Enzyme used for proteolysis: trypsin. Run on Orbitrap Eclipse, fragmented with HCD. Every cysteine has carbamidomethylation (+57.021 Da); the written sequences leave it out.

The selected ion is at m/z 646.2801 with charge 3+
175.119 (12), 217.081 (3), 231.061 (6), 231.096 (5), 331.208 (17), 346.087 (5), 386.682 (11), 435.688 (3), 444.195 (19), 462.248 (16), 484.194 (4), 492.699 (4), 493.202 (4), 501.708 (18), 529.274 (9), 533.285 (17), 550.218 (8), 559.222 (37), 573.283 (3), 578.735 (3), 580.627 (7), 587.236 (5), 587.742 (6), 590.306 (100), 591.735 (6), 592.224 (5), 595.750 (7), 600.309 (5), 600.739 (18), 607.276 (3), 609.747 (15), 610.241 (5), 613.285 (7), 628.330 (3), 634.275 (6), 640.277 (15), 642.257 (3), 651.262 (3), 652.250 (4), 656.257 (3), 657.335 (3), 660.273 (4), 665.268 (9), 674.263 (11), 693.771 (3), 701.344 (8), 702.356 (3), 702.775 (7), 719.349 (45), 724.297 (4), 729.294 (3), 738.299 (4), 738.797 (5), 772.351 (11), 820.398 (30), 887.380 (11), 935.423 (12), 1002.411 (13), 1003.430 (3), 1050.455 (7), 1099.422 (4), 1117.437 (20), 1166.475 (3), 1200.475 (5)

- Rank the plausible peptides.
  KREDAGDDDDTEGAMGVR (secure)

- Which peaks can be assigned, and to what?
  175.119 [y1+] | 217.081 [int. DT] | 231.061 [int. DD] | 231.096 [int. TE] | 331.208 [y3+] | 346.087 [int. DDD] | 386.682 [b7++] | 435.688 [b8-NH3++] | 444.195 [b8++] | 462.248 [y4+] | 492.699 [b9-H2O++] | 493.202 [b9-H2O++ isotope] | 501.708 [b9++] | 529.274 [b4+] | 533.285 [y5+] | 550.218 [b10-H2O++] | 559.222 [b10++] | 573.283 [y6-NH3+] | 590.306 [y6+] | 600.309 [b5+] | 600.739 [b11-H2O++] | 609.747 [b11++] | 640.277 [parent-H2O+++] | 657.335 [b6+] | 665.268 [b12-H2O++] | 674.263 [b12++] | 693.771 [b13-H2O++] | 701.344 [y7-H2O+] | 702.775 [b13++] | 719.349 [y7+] | 729.294 [b14-H2O++] | 738.299 [b14++] | 738.797 [b14++ isotope] | 772.351 [b7+] | 820.398 [y8+] | 887.380 [b8+] | 935.423 [y9+] | 1002.411 [b9+] | 1050.455 [y10+] | 1099.422 [b10-H2O+] | 1117.437 [b10+] | 1200.475 [b11-H2O+]

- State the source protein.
  Probable ATP-dependent RNA helicase DDX47 (I79_007653, G3HB38), residues 555 to 572; number of other genes with the same peptide: 1.